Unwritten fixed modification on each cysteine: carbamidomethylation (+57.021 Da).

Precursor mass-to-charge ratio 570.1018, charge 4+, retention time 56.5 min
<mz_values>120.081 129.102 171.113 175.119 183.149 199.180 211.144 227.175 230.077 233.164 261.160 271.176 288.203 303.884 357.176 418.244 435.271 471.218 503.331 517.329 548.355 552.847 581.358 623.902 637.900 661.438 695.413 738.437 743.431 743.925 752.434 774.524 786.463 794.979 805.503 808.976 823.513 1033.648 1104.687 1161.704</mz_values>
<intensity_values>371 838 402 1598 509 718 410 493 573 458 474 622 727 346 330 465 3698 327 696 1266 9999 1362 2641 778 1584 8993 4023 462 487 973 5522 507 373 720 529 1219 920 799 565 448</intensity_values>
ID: KINRLPTPIAGLDNIILFLR
How sure: 99%
Theoretical neutral mass: 2276.3733 Da | Share of listed intensity explained: 92% | Bond coverage: 12 of 19 | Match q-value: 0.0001 | Source protein: LIM and calponin homology domains-containing protein 1 (LIMCH1, Q9UPQ0) | Position in protein: 68-87 | Observed mass: 2276.378 Da
Interpreted peaks: 120.081 -> Imm-F, 171.113 -> internal-GL, 175.119 -> y1, 183.149 -> internal-LP-CO, 199.180 -> internal-II-CO, 211.144 -> internal-LP, 227.175 -> internal-II, 230.077 -> internal-DN, 233.164 -> internal-LF-CO, 261.160 -> internal-LF, 271.176 -> y2-NH3, 288.203 -> y2, 357.176 -> internal-AGLD, 418.244 -> y3-NH3, 435.271 -> y3, 517.329 -> b9 2+, 548.355 -> y4, 552.847 -> b10 2+, 581.358 -> b11 2+, 637.900 -> b12 2+, 661.438 -> y5, 695.413 -> b13 2+, 743.431 -> b14-H2O 2+, 743.925 -> b14-NH3 2+, 752.434 -> b14 2+, 774.524 -> y6, 805.503 -> b7-H2O, 808.976 -> b15 2+, 823.513 -> b7, 1033.648 -> b9, 1104.687 -> b10, 1161.704 -> b11

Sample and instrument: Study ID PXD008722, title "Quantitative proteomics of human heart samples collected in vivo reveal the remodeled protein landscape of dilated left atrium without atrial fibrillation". In terms of species, the sample is from Homo sapiens. Recorded for this sample: material: right atrium biopsy; clinical group: mitral valve regurgitation; fraction: 8. The digesting enzyme was trypsin. Instrument: Q Exactive (fragmentation by HCD).